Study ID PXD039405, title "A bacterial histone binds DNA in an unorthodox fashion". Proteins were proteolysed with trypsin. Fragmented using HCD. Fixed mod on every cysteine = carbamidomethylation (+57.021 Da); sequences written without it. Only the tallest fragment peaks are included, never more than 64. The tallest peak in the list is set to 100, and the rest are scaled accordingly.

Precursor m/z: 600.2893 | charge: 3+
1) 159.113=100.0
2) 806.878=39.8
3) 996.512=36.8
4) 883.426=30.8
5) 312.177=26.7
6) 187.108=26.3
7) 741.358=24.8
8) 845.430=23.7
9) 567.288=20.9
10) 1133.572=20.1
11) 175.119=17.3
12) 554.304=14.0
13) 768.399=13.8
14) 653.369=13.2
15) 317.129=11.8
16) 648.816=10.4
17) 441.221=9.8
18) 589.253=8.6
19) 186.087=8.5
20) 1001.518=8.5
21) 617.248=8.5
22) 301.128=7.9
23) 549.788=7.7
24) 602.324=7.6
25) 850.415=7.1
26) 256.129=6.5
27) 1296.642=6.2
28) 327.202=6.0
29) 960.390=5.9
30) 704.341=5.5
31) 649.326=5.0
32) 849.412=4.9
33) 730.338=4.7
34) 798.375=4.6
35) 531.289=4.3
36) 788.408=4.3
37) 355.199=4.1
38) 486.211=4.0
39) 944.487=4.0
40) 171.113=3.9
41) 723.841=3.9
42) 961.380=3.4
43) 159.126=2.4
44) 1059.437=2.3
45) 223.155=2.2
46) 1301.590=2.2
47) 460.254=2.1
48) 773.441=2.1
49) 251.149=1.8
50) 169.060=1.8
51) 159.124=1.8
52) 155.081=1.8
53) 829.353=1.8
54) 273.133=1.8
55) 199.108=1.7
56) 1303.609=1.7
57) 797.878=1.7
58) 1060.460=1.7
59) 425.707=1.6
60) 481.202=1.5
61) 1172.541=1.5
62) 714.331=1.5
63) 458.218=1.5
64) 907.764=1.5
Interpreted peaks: 159.11 is a2 | 806.88 is y13++ | 996.51 is y8 | 883.43 is y7 | 312.18 is y2 | 187.11 is b2 | 741.36 is y12++ | 567.29 is y9++ | 1133.57 is y9 | 175.12 is y1 | 554.30 is y4 | 768.40 is y6 | 653.37 is y5 | 317.13 is internal MGQ | 648.82 is y10++ | 441.22 is y3 | 186.09 is internal GQ | 301.13 is internal YH | 1296.64 is y10 | 704.34 is y11-NH3++ | 486.21 is internal GQYH | 223.16 is internal HL-CO | 251.15 is internal HL | 273.13 is internal YH-CO | 797.88 is y13-H2O++ | 481.20 is internal HLDD
Proposed peptides: {"SVMGQYHLDDVLEHR": 0.99}
Mods: none
Mass error: -0.4 ppm
Intensity explained: 73%
Neutral mass: 1797.846 Da
Apparently also in the isolation window: TPGVGWAAGIDR, 2+, precursor 600.31. Ions: 199.11 is b2 | 256.13 is b3 | 355.20 is b4 | 460.25 is y4 | 531.29 is y5 | 602.32 is y6 | 788.41 is y7 | 845.43 is y8 | 1001.52 is y10